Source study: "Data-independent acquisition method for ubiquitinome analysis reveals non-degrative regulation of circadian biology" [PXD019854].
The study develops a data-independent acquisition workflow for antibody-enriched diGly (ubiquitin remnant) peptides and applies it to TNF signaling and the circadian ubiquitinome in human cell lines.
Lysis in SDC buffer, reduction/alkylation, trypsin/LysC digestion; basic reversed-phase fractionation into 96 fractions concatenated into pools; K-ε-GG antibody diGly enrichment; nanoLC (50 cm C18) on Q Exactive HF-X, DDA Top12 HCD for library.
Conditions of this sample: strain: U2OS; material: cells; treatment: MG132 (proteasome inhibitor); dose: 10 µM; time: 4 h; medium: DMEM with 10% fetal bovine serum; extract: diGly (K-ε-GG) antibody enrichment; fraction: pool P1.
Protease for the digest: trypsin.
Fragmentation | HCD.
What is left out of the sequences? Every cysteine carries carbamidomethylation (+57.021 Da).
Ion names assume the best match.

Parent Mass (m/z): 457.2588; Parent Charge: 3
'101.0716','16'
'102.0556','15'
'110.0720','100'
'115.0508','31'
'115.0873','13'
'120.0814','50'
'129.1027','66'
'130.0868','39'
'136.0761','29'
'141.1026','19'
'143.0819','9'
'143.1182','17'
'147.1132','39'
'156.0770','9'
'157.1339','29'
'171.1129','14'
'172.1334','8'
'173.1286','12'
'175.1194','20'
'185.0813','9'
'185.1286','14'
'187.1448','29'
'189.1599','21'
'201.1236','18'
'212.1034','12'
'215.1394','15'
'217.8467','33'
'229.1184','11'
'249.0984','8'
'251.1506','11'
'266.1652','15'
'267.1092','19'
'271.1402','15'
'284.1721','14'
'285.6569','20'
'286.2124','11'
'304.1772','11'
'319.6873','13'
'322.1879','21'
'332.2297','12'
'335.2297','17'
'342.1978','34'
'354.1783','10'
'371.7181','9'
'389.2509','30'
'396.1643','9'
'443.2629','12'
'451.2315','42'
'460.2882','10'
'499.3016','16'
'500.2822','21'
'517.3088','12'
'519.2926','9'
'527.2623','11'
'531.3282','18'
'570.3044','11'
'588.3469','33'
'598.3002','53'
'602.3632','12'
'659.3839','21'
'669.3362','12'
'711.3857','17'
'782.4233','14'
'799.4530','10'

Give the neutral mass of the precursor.
By the relation M = (m/z − 1.00728) × 3, M is 1368.755 Da.

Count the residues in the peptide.
11 residues.

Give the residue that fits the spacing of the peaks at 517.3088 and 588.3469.
That is a gap of 71.0381, so it matches alanine (A) (residue mass 71.0371).

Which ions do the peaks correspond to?
101.07 is immonium Q, 102.06 is immonium E, 110.07 is immonium H, 115.09 is AA-CO internal, 120.08 is immonium F, 129.10 is y1-H2O, 130.09 is y1-NH3, 143.08 is AA internal, 147.11 is y1, 157.13 is a2, 185.13 is b2, 249.10 is HE-H2O internal, 251.15 is IH internal, 267.11 is HE internal, 271.14 is AAQ internal, 304.18 is b3-H2O, 322.19 is b3, 389.25 is y2, 451.23 is b4, 499.30 is y3-H2O, 500.28 is y3-NH3, 517.31 is y3, 527.26 is IHEF internal, 570.30 is a5, 588.35 is y4, 598.30 is b5, 659.38 is y5, 711.39 is b6, 782.42 is b7

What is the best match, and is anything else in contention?
AIHEFLAAQK[+114.0429]K (secure)

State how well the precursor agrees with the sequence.
Error in ppm: +2.3 (calculated m/z 457.2577).

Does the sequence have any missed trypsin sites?
No missed sites.

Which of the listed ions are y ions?
y1, y2, y3, y4 and y5.